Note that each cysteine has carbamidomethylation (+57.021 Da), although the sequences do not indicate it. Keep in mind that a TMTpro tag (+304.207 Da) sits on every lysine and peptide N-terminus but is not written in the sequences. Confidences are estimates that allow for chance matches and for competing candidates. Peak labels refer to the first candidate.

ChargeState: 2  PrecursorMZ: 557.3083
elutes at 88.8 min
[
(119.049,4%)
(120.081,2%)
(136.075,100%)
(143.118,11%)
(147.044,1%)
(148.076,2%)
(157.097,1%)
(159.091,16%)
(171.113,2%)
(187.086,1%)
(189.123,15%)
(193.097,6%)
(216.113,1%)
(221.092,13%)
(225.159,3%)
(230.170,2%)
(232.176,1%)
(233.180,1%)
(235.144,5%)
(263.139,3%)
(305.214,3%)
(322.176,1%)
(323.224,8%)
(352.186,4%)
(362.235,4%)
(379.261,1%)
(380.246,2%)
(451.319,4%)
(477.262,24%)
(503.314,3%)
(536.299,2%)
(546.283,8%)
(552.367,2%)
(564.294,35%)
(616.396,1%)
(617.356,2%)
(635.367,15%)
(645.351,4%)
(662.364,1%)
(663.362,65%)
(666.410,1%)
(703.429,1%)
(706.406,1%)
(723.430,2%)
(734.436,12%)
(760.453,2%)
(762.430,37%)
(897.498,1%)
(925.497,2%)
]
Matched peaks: 189.123: y2 +GL, 352.186: y3 +Y, 362.235: b1 +G, 477.262: b2 +D, 564.294: b3 +S, 663.362: b4 +V, 762.430: b5 +V, 925.497: b6 +Y, 171.113: y2-H2O, 546.283: b3-H2O, 645.351: b4-H2O, 536.299: a3, 635.367: a4, 734.436: a5, 897.498: a6, 193.097: internal-YG-CO, 221.092: internal-YG, 235.144: internal-VY-CO, 263.139: internal-VY, 136.075: imm Y, 305.214: intact tag
Ranked matches:
  GDSVVYGL (0.99)
Mods: only the fixed ones; Elemental formula: C44[13C]7H81N9[15N]2O16; Error: -1.6 ppm; Share of listed intensity explained: 82%; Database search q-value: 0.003; Protein: Osteopontin (SPP1, P10451); Location: 160-167; Protein's organism: Homo sapiens; Cleavage: one end was not made by the enzyme; Order not fixed by the main ion series: G7-L8

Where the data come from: Sampled organism(s): Homo sapiens. For digestion, trypsin was used. Instrument: Orbitrap Exploris 480, HCD.